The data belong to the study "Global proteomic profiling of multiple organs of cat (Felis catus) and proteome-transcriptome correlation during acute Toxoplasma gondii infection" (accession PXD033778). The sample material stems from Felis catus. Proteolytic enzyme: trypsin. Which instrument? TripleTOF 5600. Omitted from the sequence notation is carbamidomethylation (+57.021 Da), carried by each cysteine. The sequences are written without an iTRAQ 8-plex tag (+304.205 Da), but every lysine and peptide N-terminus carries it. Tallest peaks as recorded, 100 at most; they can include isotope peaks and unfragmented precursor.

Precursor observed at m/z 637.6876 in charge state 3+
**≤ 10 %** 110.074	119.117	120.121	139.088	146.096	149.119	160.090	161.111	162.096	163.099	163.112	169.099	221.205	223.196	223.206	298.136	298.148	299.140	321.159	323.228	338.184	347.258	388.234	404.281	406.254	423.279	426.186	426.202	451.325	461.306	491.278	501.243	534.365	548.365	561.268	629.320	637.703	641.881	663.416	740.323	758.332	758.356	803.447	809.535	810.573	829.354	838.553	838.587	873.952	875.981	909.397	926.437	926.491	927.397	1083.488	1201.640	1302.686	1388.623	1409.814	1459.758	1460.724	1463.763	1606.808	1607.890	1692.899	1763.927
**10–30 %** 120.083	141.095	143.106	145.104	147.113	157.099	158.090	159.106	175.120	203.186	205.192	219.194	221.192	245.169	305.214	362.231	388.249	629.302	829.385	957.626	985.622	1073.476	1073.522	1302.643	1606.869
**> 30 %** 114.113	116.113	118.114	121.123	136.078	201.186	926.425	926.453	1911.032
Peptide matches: {"TKFPAEQYYR": 0.99}
Monoisotopic mass: 1910.0512 Da
From protein: Translin (TSN, A0ABI7WKY0)
Position in protein: 139-148
Measured neutral mass: 1910.041 Da
What each peak is: 118.11 -> reporter ion, 116.11 -> reporter ion, 114.11 -> reporter ion, 121.12 -> reporter ion, 136.08 -> immonium Y, 175.12 -> y_1+, 1073.52 -> y_8+, 829.39 -> y_6+, 158.09 -> y_1-NH3+, 305.21 -> whole tag, 629.30 -> y_4+, 985.62 -> b_3+, 957.63 -> a_3+, 321.16 -> y_2-NH3+, 406.25 -> b_1+, 838.55 -> b_2+, 119.12 -> reporter ion, 909.40 -> y_7-NH3+, 338.18 -> y_2+, 758.36 -> y_5+, 810.57 -> a_2+, 120.12 -> reporter ion, 641.88 -> b_6++, 926.44 -> y_7+, 501.24 -> y_3+, 740.32 -> y_5-H2O+